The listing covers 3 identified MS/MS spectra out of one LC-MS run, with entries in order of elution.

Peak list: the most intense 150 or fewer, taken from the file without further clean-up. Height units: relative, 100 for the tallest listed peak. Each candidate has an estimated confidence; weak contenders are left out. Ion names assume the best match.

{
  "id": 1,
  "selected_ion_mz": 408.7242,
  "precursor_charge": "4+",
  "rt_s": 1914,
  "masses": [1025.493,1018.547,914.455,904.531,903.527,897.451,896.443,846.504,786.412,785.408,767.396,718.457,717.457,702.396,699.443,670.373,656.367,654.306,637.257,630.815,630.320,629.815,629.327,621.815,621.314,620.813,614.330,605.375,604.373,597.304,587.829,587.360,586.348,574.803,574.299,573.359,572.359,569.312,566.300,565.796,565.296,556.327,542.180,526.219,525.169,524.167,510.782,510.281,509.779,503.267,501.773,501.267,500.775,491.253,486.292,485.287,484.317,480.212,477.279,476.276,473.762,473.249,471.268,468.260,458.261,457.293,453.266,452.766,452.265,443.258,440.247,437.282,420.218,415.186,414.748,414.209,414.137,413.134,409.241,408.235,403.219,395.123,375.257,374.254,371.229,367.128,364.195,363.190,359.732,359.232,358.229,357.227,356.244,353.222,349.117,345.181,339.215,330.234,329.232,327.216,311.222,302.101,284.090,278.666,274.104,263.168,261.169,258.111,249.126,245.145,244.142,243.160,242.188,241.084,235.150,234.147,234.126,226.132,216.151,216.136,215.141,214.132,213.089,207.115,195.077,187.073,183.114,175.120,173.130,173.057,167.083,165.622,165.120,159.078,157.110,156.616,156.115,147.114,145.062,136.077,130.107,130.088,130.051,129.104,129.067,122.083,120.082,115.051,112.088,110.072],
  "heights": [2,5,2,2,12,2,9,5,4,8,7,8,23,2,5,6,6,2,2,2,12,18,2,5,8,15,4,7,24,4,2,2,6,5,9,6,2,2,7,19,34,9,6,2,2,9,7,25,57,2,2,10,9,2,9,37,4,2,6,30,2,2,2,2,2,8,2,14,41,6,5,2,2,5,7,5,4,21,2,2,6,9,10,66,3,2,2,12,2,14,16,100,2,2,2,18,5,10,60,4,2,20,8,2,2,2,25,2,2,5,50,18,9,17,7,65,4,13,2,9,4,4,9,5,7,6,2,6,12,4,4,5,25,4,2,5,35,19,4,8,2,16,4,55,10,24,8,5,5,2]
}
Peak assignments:
immonium R-NH3	112.09
y1-H2O	129.10
y1-NH3	130.09
y1-H2O isotope	130.11
internal N(deam)G-CO	145.06
y1	147.11
internal GE-CO	159.08
internal N(deam)G	173.06
internal GE	187.07
y2-H2O	216.14
b2-H2O	226.13
y2	234.15
y2 isotope	235.15
internal LK	242.19
b2	244.14
b2 isotope	245.15
internal QE	258.11
internal EN(deam)G-H2O	284.09
internal EN(deam)G	302.10
a3	329.23
a3 isotope	330.23
b3-H2O	339.22
y3-H2O	345.18
internal ELK-H2O	353.22
b3	357.23
b3 isotope	358.23
y3	363.19
y3 isotope	364.20
internal ELK	371.23
y7-H2O 2+	414.75
internal N(deam)GEL	415.19
y8-H2O 2+	443.26
y8 2+	452.27
y8 2+ isotope	452.77
y8 2+ 2nd isotope	453.27
a4	457.29
y4-H2O	458.26
b4-NH3	468.26
y4	476.28
y4 isotope	477.28
internal ELKI	484.32
b4	485.29
b4 isotope	486.29
y9-H2O 2+	500.78
y9-NH3 2+	501.27
y9-NH3 2+ isotope	501.77
y9 2+	509.78
y9 2+ isotope	510.28
y9 2+ 2nd isotope	510.78
y10-H2O 2+	565.30
y10-H2O 2+ isotope	565.80
y10-H2O 2+ 2nd isotope	566.30
y10 2+	574.30
y10 2+ isotope	574.80
b5-NH3	597.30
y5	604.37
y5 isotope	605.38
b5	614.33
y11-H2O 2+	629.33
y11-NH3 2+	629.82
y11-NH3 2+ isotope	630.32
y6-H2O	699.44
y6	717.46
y6 isotope	718.46
y7	846.50
y8	903.53
y8 isotope	904.53
y9	1018.55
Rank 1: RSIQEN(deam)GELKIESK
Posterior probability: 99%
Monoisotopic mass: 1630.8526 Da
Protein match: UDP-glucuronic acid decarboxylase 1 (UXS1, Q8NBZ7)
Position in protein: 41-54

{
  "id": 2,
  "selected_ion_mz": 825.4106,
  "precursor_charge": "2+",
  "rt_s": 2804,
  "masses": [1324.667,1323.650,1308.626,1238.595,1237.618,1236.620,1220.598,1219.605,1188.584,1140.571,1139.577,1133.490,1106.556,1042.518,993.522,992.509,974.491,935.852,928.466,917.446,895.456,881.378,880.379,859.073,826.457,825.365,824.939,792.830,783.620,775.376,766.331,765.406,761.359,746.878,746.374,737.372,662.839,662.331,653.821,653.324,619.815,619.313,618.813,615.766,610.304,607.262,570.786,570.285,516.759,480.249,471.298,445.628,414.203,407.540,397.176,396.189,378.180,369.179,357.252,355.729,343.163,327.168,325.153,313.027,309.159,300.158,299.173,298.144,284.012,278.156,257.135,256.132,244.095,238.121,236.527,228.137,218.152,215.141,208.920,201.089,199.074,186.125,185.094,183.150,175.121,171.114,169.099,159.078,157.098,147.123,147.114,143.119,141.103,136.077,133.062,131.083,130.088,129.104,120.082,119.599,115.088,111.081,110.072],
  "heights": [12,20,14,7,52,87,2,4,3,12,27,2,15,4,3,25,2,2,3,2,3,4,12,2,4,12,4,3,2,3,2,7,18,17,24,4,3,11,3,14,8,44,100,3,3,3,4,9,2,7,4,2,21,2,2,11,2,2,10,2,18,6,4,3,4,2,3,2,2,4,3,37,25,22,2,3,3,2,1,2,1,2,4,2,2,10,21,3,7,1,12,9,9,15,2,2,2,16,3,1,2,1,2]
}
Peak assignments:
y1-H2O	129.10
y1-NH3	130.09
a2	131.08
immonium Y	136.08
internal PA-CO	141.10
y1	147.11
internal SP-CO	157.10
b2	159.08
internal PA	169.10
internal SP	185.09
a3	228.14
b3-H2O	238.12
b3	256.13
b3 isotope	257.14
a4	299.17
b4-H2O	309.16
b4	327.17
internal SPAS	343.16
y3	357.25
b5-H2O	396.19
b5	414.20
y4	471.30
y9 2+	570.29
y9 2+ isotope	570.79
y10-NH3 2+	610.30
y10 2+	618.81
y10 2+ isotope	619.31
y10 2+ 2nd isotope	619.82
y11-H2O 2+	653.32
y11-H2O 2+ isotope	653.82
y11 2+	662.33
y11 2+ isotope	662.84
y13-H2O 2+	737.37
y13 2+	746.37
y13 2+ isotope	746.88
y6	765.41
internal PPNYMY	766.33
y7	928.47
y8	1042.52
y9	1139.58
y9 isotope	1140.57
y10-NH3	1219.61
y10-NH3 isotope	1220.60
y10	1236.62
y10 isotope	1237.62
y11	1323.65
Rank 1: ASPASPPNYMYNPIK
Posterior probability: 99%
Monoisotopic mass: 1648.7919 Da
Protein match: UDP-glucuronic acid decarboxylase 1 (UXS1, Q8NBZ7)
Position in protein: 160-174

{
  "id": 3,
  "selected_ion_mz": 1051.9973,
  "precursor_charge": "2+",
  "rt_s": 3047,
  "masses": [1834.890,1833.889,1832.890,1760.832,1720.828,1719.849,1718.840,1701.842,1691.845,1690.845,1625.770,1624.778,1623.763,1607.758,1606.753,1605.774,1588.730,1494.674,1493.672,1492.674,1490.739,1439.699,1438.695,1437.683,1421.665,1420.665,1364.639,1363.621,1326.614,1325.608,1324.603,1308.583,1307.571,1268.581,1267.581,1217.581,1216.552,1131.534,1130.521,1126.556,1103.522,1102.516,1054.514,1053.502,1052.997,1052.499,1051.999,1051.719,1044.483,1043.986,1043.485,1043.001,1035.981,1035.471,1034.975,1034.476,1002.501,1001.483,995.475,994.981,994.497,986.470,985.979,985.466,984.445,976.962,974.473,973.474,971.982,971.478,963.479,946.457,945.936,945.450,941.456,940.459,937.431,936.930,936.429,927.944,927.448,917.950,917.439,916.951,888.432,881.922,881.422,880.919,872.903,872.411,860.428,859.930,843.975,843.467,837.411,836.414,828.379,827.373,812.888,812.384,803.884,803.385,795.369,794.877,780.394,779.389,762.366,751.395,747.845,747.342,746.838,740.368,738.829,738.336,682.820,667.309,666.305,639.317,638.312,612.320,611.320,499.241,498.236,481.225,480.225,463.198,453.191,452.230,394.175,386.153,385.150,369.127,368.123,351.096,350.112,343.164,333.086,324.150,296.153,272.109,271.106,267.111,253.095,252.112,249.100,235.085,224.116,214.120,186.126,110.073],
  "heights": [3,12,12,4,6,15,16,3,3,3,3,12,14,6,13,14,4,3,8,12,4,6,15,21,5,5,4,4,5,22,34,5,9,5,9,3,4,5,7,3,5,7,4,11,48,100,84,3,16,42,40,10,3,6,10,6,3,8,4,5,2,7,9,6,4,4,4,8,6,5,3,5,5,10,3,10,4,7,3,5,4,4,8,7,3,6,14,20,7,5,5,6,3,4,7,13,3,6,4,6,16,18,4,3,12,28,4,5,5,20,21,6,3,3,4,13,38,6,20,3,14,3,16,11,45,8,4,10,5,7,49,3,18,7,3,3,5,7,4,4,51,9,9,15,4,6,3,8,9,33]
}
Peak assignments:
immonium H	110.07
a2	186.13
b2	214.12
internal NH-CO	224.12
internal EH-H2O	249.10
internal NH	252.11
y2-H2O	253.10
internal EH	267.11
y2	271.11
y2 isotope	272.11
internal HW-CO	296.15
internal HW	324.15
b3	343.16
y3-NH3	368.12
y3-NH3 isotope	369.13
y3	385.15
y3 isotope	386.15
a4	452.23
internal EHW	453.19
b4-NH3	463.20
b4	480.23
b4 isotope	481.23
y4	498.24
y4 isotope	499.24
y5	611.32
y5 isotope	612.32
a5	638.31
a5 isotope	639.32
b5	666.31
b5 isotope	667.31
b12-NH3 2+	738.34
y6	740.37
b12 2+	746.84
b12 2+ isotope	747.34
b12 2+ 2nd isotope	747.85
a6	751.40
b6-NH3	762.37
b6	779.39
b6 isotope	780.39
b13-NH3 2+	794.88
b13 2+	803.39
b13 2+ isotope	803.88
y13 2+	812.38
y13 2+ isotope	812.89
b7	836.41
b7 isotope	837.41
b14 2+	859.93
b14 2+ isotope	860.43
y14-NH3 2+	872.41
y14 2+	880.92
y14 2+ isotope	881.42
y14 2+ 2nd isotope	881.92
b15 2+	916.95
y15-H2O 2+	936.43
y15-NH3 2+	936.93
y15-NH3 2+ isotope	937.43
y15 2+	945.45
b8	973.47
b8 isotope	974.47
b16-NH3 2+	976.96
y8-NH3	984.45
b16 2+	985.47
y16-H2O 2+	985.98
y16 2+	994.98
y16 2+ isotope	995.48
y8	1001.48
precursor-H2O 2+	1043.00
precursor-NH3 2+	1043.49
precursor-NH3 2+ isotope	1043.99
precursor-NH3 2+ 2nd isotope	1044.48
precursor 2+	1052.00
precursor 2+ isotope	1052.50
precursor 2+ 2nd isotope	1053.00
precursor 2+ 3rd isotope	1053.50
b9	1102.52
b9 isotope	1103.52
y9	1130.52
y9 isotope	1131.53
b10	1216.55
y10	1267.58
y10 isotope	1268.58
y11-NH3	1307.57
y11-NH3 isotope	1308.58
y11	1324.60
y11 isotope	1325.61
y11 2nd isotope	1326.61
b11	1363.62
y12-NH3	1420.67
y12-NH3 isotope	1421.67
y12	1437.68
y12 isotope	1438.70
y12 2nd isotope	1439.70
b12	1492.67
b12 isotope	1493.67
b12 2nd isotope	1494.67
b13-NH3	1588.73
b13	1605.77
y13-NH3	1606.75
y13-NH3 isotope	1607.76
y13	1623.76
y13 isotope	1624.78
y13 2nd isotope	1625.77
a14	1690.85
a14 isotope	1691.85
b14	1718.84
b14 isotope	1719.85
y14	1760.83
b15	1832.89
b15 isotope	1833.89
b15 2nd isotope	1834.89
Rank 1: NVEHWIGHENFELINHD
Posterior probability: 99%
Monoisotopic mass: 2101.9606 Da
Protein match: UDP-glucuronic acid decarboxylase 1 (UXS1, Q8NBZ7)
Position in protein: 128-144

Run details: Organism: Homo sapiens. Fragmentation type: HCD.